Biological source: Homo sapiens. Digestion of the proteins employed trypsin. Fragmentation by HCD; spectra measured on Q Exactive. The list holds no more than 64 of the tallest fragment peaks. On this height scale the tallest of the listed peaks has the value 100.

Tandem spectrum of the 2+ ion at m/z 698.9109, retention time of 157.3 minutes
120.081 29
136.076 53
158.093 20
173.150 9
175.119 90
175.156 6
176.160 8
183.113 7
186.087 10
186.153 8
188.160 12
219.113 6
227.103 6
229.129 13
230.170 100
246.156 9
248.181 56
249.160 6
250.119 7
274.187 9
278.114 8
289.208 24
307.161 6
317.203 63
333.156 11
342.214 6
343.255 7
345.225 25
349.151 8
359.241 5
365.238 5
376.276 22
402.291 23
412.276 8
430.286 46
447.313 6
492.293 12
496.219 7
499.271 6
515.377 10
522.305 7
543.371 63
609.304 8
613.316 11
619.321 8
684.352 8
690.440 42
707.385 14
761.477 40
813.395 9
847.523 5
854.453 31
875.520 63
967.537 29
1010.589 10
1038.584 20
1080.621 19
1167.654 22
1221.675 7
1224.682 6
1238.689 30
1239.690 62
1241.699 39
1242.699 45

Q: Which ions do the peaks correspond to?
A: 120.081 is imm. F | 136.076 is imm. Y | 158.093 is y1-NH3 | 175.119 is y1 | 186.087 is internal-AN | 219.113 is internal-FA | 229.129 is y2-NH3 | 230.170 is tag ion | 246.156 is y2 | 250.119 is internal-NY-CO | 278.114 is internal-NY | 289.208 is a1 | 317.203 is b1 | 333.156 is internal-FAN | 342.214 is y3-NH3 | 349.151 is internal-ANY | 359.241 is y3 | 402.291 is a2 | 412.276 is b2-H2O | 430.286 is b2 | 496.219 is internal-FANY | 515.377 is a3 | 522.305 is y4 | 543.371 is b3 | 619.321 is y5-NH3 | 690.440 is b4 | 707.385 is y6 | 761.477 is b5 | 847.523 is a6 | 854.453 is y7 | 875.520 is b6 | 967.537 is y8 | 1010.589 is a7 | 1038.584 is b7 | 1080.621 is y9

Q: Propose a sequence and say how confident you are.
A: [+229.1629]-SIIFANYIAR
ID confidence: firm, 99%